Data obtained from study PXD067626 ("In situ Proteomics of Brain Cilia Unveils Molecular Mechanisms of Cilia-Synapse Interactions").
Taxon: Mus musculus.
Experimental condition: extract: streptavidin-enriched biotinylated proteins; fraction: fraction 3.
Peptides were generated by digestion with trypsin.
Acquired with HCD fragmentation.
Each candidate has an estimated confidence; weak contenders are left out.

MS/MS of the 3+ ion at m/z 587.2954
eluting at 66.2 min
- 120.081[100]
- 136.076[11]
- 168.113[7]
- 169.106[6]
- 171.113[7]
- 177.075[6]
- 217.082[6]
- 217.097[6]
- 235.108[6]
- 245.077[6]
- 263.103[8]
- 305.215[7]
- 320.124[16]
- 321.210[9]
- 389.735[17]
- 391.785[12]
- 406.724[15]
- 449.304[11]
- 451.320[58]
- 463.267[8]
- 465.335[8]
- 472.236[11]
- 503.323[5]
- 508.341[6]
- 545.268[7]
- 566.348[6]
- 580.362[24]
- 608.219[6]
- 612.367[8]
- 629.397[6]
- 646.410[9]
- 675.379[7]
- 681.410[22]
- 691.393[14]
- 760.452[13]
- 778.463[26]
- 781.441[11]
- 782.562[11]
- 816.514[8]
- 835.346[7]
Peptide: FDTDELNFPTEK[TMTpro] [confident, 99%]
Calculated monoisotopic mass: 1758.8637 Da | Explained intensity: 58% | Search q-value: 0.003 | From protein: Sodium/potassium-transporting ATPase subunit alpha-2 (Atp1a2, Q6PIE5) | Species: Mus musculus
Peak annotations: 120.08 Imm-F; 217.08 internal DT; 235.11 a2+; 245.08 internal DE; 263.10 b2+; 305.22 cleaved tag; 389.74 y4++; 451.32 y1+; 463.27 y5++; 580.36 y2+; 608.22 b5+; 681.41 y3+; 760.45 y4-H2O+; 778.46 y4+; 835.35 b7+